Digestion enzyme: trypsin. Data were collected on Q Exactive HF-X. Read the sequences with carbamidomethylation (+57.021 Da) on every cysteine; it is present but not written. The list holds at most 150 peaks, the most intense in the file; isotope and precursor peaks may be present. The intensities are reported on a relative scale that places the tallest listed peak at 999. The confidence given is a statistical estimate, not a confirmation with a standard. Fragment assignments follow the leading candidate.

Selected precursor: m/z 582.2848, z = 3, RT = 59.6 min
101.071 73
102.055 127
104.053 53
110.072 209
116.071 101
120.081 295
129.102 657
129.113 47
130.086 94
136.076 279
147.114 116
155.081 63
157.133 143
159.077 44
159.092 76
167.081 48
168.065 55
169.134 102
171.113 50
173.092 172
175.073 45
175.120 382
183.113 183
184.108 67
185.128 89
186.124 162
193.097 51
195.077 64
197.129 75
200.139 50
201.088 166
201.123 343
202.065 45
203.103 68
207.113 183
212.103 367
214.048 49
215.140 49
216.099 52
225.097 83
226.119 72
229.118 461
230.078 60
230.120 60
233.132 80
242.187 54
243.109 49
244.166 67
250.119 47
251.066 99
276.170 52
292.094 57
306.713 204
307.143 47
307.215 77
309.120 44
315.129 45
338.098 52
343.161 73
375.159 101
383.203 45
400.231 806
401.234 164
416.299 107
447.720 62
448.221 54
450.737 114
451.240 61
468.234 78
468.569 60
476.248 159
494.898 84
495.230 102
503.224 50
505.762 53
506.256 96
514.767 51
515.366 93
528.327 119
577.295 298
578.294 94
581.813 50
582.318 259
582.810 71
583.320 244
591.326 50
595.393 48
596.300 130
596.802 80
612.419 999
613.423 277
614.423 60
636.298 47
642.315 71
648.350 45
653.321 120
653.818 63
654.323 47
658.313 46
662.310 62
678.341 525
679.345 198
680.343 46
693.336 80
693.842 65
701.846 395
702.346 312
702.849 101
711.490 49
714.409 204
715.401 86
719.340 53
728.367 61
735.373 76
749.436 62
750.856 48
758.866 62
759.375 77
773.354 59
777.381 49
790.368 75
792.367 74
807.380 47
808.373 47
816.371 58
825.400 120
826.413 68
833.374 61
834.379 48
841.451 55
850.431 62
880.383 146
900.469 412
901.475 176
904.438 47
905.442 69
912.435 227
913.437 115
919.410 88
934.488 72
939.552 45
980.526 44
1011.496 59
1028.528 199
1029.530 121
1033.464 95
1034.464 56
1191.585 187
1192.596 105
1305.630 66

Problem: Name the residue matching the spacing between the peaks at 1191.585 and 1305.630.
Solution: It works out to 114.045, which fits asparagine (N) (residue mass 114.043).

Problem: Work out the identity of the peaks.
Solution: 175.120 y1 +R, 400.231 y3 +PQ, 528.327 y4 +K, 714.409 y5 +W, 900.469 y7 +GE, 450.737 y7(2+), 1028.528 y8 +Q, 514.767 y8(2+), 1191.585 y9 +Y, 596.300 y9(2+), 1305.630 y10 +N, 653.321 y10(2+), 701.846 y11(2+) +P, 468.234 y11(3+), 758.866 y12(2+) +N, 816.371 y13(2+) +D, 229.118 b2 +ID, 343.161 b3 +N, 383.203 y3-NH3, 826.413 y6-NH3, 1011.496 y8-NH3, 505.762 y8-H2O(2+), 506.256 y8-NH3(2+), 693.336 y11-NH3(2+), 807.380 y13-H2O(2+), 201.123 a2, 315.129 QGE internal, 503.224 PNYQ internal, 101.071 immonium Q, 102.055 immonium E, 129.113 immonium R, 136.076 immonium Y, 159.092 immonium W, 230.120 b2 isotope, 401.234 y3 isotope, 451.240 y7(2+) isotope, 468.569 y11(3+) isotope, 596.802 y9(2+) isotope, 653.818 y10(2+) isotope, 654.323 y10(2+) 2nd isotope, 693.842 y11-NH3(2+) isotope, 702.346 y11(2+) isotope, 702.849 y11(2+) 2nd isotope, 901.475 y7 isotope, 1029.530 y8 isotope, 1192.596 y9 isotope

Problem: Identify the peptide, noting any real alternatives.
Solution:
#1 IDNPNYQGEWKPQR, confident